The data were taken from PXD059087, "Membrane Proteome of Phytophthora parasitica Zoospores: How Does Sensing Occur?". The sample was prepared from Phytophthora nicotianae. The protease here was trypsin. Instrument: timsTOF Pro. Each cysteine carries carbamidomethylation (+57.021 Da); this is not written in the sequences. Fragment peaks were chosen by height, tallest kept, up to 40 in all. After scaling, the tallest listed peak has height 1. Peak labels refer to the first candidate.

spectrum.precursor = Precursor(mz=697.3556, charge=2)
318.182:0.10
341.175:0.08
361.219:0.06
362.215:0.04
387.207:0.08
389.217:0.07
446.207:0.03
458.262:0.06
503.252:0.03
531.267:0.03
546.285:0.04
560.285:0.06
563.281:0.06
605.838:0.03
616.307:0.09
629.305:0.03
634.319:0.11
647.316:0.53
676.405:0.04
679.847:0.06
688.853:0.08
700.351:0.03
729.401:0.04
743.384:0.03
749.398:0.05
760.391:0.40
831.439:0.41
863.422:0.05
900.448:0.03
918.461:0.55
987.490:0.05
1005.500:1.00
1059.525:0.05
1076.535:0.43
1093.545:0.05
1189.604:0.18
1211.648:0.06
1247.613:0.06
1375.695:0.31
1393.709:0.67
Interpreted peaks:
- 560.29: y4
- 647.32: y5 +S
- 760.39: y6 +L
- 831.44: y7 +A
- 918.46: y8 +S
- 1005.50: y9 +S
- 503.25: y9++
- 1076.54: y10 +A
- 1189.60: y11 +L
- 318.18: b3 +FGL
- 389.22: b4 +A
- 563.28: b6 +SS
- 634.32: b7 +A
- 629.31: y5-H2O
- 900.45: y8-H2O
- 987.49: y9-H2O
- 1059.53: y10-NH3
- 616.31: b7-H2O
- 729.40: b8-H2O
- 688.85: parent-NH3++
- 1393.71: parent
Proposed peptide: FGLASSALSQEQR - secure
Formula: C59H96N18O21
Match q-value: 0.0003
Measured neutral mass: 1392.697 Da
Residues whose order the peaks leave open: F1-G2, Q10-R13